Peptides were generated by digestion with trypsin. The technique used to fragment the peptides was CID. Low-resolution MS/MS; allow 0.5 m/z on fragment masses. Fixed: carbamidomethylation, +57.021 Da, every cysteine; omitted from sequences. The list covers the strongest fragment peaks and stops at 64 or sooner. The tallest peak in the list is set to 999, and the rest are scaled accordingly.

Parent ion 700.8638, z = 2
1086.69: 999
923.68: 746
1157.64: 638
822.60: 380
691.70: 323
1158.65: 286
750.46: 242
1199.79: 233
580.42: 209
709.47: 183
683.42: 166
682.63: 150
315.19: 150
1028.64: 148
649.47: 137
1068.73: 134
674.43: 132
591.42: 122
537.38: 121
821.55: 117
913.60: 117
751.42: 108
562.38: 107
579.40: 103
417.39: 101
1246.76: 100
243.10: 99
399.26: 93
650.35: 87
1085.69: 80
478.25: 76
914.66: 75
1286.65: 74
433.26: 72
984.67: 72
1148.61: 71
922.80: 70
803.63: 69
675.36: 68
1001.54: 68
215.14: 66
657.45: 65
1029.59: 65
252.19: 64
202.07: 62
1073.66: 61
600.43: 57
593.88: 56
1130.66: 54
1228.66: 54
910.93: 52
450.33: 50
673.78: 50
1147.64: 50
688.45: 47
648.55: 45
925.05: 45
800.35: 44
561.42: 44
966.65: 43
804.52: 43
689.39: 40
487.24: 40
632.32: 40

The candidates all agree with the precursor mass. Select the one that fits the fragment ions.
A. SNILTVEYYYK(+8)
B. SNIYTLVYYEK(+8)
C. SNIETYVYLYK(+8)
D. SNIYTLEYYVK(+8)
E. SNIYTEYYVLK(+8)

The answer is D.

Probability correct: 0.99
Ion assignments:
1086.69 y8
923.68 y7
822.60 y6
691.70 p-H2O^2+
1199.79 y9
580.42 y4
709.47 y5
315.19 b3
1068.73 y8-H2O
674.43 b6-H2O
591.42 y9-H2O^2+
821.55 b7
562.38 b5-NH3 or y4-H2O
579.40 b5
417.39 y3
1246.76 b10
478.25 b4
984.67 b8
803.63 b7-H2O
657.45 y10^2+
202.07 b2
600.43 y9^2+
1130.66 b9-NH3
1228.66 b10-H2O
450.33 a4
1147.64 b9
561.42 b5-H2O
966.65 b8-H2O